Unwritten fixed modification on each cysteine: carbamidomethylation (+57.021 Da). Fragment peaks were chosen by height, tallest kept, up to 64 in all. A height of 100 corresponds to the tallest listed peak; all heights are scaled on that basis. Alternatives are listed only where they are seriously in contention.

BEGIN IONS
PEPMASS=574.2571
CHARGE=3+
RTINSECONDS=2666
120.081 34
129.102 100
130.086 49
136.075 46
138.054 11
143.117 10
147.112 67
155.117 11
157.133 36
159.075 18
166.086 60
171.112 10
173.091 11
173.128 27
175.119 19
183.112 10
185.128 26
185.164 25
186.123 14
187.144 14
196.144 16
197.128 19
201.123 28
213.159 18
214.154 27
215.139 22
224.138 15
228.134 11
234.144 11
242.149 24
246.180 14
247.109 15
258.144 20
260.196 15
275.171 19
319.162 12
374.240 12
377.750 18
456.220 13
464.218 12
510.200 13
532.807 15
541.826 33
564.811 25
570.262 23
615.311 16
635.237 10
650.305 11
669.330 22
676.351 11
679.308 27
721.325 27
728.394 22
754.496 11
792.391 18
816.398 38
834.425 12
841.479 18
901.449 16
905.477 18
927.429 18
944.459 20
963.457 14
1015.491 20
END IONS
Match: VM[Oxidation]SADDAAQFVNHGDK
Confidence in the match: 99%
Monoisotopic mass: 1719.7522 Da
Intensity explained: 33%
Observed mass: 1719.749 Da
Order not fixed by the main ion series: V1-M2, S3-D6, G14-D15
Assignments: [(129.10, "y1-H2O"), (147.11, "y1"), (130.09, "y1-NH3"), (816.40, "y7"), (120.08, "imm(F)"), (570.26, "y5"), (669.33, "y6"), (944.46, "y8"), (1015.49, "y9"), (927.43, "y8-NH3"), (247.11, "b2"), (456.22, "y4"), (319.16, "y3"), (464.22, "y8-NH3^2"), (635.24, "b6"), (183.11, "b2-CH4SO")]

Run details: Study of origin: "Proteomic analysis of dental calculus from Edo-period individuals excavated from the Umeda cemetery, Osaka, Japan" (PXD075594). Experimental condition: organism: Homo sapiens; material: dental calculus (archaeological). The digestion used trypsin. Instrument: Q Exactive Plus, HCD.